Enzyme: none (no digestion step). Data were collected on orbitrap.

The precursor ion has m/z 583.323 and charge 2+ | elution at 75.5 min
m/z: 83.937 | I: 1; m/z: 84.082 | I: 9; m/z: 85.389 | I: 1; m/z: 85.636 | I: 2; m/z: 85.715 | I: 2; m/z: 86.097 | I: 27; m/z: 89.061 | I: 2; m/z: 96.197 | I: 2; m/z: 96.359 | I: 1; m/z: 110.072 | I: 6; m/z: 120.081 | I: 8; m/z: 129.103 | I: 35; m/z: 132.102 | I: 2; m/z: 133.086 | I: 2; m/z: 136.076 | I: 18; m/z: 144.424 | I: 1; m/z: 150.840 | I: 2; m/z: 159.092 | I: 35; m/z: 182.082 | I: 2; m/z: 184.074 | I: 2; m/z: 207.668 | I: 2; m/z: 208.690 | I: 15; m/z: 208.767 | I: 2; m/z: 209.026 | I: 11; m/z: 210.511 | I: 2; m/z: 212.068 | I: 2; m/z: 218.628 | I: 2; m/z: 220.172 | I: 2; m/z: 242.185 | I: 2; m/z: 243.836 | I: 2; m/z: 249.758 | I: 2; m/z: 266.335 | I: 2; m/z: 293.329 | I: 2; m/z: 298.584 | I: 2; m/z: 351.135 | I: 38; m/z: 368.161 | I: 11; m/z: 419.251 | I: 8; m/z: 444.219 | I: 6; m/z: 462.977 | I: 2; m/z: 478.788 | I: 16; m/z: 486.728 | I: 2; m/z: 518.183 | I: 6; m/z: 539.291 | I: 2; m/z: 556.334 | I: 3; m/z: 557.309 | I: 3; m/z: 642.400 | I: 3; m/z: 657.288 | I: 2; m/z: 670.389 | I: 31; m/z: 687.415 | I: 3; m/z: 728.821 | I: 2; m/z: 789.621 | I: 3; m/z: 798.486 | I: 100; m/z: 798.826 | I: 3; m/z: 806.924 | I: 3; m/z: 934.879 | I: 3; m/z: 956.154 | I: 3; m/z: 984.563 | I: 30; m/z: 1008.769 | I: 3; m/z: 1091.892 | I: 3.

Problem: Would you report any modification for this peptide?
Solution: Nope.

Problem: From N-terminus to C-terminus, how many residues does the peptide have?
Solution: Peptide length = 9 residues.

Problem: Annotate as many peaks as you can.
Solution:
  84.082 immonium K-NH3
  86.097 immonium L/I
  136.076 immonium Y
  159.092 immonium W
  182.082 y1+
  242.185 int(LK)
  368.161 y2+
  444.219 b4+
  539.291 b5-H2O+
  557.309 b5+
  670.389 b6+
  798.486 b7+
  984.563 b8+

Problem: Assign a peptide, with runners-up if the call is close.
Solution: GRTEILKWY - 0.99

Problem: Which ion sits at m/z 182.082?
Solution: The ion at m/z 182.082 is y1+, corresponding to the last residue (Y), charge 1+.

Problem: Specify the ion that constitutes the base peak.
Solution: The peak at m/z 798.486 is the ion b7+, which here means the first 7 residues (GRTEILK), charge 1+.

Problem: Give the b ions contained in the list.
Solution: b4, b5, b6, b7 and b8.

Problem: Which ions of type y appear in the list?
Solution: y1 and y2.